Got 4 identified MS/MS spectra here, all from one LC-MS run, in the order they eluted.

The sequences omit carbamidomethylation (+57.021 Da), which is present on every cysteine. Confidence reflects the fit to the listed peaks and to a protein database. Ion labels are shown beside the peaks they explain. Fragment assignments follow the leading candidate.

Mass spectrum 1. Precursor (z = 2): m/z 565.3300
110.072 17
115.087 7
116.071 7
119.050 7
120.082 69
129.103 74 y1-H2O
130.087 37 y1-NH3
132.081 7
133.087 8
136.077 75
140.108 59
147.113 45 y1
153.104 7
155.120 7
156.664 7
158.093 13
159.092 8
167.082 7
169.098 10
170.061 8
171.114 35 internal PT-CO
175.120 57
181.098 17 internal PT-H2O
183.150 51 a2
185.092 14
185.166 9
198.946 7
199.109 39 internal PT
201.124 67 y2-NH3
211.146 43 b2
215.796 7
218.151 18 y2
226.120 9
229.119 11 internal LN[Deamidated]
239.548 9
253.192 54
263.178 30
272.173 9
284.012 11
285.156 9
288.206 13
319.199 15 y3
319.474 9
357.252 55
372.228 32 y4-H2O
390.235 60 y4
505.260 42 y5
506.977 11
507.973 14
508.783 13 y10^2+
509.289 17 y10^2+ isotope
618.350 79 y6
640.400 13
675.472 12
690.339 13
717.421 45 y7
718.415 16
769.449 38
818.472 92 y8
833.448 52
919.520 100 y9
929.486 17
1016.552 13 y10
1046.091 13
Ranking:
1. LPTTVLN[Deamidated]ATAK - very strong
Modifications: deamidation on N7
Formula: C50H88N12O17
Theoretical neutral mass: 1128.6390 Da
Precursor mass error: +5.7 ppm

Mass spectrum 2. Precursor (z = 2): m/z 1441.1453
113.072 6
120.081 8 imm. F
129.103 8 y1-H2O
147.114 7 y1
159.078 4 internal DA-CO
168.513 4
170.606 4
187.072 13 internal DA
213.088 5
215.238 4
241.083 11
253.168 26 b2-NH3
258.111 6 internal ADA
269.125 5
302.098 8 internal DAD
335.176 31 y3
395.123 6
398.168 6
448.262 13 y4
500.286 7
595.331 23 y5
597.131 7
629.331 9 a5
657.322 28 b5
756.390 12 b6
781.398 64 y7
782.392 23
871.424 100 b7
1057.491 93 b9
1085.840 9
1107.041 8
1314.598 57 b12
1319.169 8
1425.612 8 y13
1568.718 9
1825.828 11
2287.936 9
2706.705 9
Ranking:
1. LREEEVDADAADAAAAEEEDGEFLGMK - strong
Modifications: none
Formula: C119H185N31O50S
Theoretical neutral mass: 2880.2607 Da
Precursor mass error: +5.3 ppm

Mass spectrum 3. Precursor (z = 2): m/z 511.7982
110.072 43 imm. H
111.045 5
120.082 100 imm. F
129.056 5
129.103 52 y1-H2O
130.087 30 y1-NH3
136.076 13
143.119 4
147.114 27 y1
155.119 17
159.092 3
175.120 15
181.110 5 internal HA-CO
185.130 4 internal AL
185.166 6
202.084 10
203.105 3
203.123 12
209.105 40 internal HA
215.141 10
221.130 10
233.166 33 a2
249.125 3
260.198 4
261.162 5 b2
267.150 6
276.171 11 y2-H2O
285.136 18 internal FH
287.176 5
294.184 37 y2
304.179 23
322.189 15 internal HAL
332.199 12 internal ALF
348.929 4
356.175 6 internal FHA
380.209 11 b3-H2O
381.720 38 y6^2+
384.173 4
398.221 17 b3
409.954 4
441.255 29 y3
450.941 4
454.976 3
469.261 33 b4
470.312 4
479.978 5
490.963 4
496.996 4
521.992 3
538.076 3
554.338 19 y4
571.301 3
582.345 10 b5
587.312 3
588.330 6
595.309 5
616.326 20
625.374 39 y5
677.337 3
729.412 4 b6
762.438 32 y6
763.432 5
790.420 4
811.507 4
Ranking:
1. LFHALFFK - very strong
Modifications: none
Formula: C54H75N11O9
Theoretical neutral mass: 1021.5749 Da
Precursor mass error: +6.8 ppm

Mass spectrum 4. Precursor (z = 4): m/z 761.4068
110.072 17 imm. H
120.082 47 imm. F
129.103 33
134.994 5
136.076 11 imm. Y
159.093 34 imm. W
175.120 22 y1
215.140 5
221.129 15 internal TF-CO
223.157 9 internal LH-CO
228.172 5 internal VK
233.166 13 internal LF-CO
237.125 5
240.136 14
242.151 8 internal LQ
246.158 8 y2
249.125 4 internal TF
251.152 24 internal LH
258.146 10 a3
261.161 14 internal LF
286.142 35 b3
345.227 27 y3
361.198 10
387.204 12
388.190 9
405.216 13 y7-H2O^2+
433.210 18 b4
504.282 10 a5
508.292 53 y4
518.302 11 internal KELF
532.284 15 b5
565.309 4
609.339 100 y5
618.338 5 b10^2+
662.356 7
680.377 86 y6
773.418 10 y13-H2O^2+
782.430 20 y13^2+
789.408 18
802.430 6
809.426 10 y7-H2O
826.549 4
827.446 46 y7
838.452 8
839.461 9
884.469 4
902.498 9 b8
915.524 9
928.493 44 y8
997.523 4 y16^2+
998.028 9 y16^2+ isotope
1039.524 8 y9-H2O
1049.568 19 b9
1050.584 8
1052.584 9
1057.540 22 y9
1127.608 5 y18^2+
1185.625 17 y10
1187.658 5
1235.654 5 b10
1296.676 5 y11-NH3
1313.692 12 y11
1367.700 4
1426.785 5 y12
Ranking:
1. GDLFVKELFWMLHLQKETFATYVAR - very strong
Modifications: none
Formula: C145H216N34O36S
Theoretical neutral mass: 3041.5837 Da
Precursor mass error: +4.7 ppm

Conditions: The biological material was derived from Homo sapiens. Proteins were digested with trypsin. MS/MS fragmentation: HCD.